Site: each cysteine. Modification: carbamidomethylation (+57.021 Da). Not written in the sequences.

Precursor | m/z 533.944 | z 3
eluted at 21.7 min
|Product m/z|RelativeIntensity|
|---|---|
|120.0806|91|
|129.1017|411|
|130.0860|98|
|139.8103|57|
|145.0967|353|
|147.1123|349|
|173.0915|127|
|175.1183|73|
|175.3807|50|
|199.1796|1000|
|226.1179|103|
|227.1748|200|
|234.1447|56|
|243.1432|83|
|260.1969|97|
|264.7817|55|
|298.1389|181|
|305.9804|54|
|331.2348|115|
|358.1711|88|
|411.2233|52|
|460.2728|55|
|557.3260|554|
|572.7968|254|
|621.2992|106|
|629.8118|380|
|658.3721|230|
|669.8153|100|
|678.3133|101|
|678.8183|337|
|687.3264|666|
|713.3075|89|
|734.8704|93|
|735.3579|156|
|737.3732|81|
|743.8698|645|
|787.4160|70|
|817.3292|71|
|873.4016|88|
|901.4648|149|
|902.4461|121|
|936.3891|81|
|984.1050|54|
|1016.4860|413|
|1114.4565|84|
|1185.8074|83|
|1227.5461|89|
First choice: ILDNKDNETPEAIK [confident]
Calculated mass: 1598.8152 Da; Intensity explained: 78%; Backbone bonds with an ion: 13 of 13; Protein's organism: Caenorhabditis elegans; Residues whose order the peaks leave open: none
What each peak is: 147.1123 [y1], 260.1969 [y2], 331.2348 [y3], 460.2728 [y4], 557.3260 [y5], 658.3721 [y6], 787.4160 [y7], 901.4648 [y8], 1016.4860 [y9], 572.7968 [y10^2+], 629.8118 [y11^2+], 687.3264 [y12^2+], 743.8698 [y13^2+], 227.1748 [b2], 129.1017 [y1-H2O], 130.0860 [y1-NH3], 621.2992 [y11-NH3^2+], 678.3133 [y12-H2O^2+], 678.8183 [y12-NH3^2+], 734.8704 [y13-H2O^2+], 735.3579 [y13-NH3^2+], 199.1796 [a2], 243.1432 [internal-NK], 298.1389 [internal-PEA], 358.1711 [internal-DNK], 411.2233 [internal-PEAI]

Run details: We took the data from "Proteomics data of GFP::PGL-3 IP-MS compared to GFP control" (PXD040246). The biological material was derived from Caenorhabditis elegans. Recorded for this sample: material: embryos; treatment: heat stress (26 °C); extract: GFP-Trap immunoprecipitation. Proteolysis: trypsin. Fragmentation was carried out by HCD, with Orbitrap Exploris 480 as the instrument.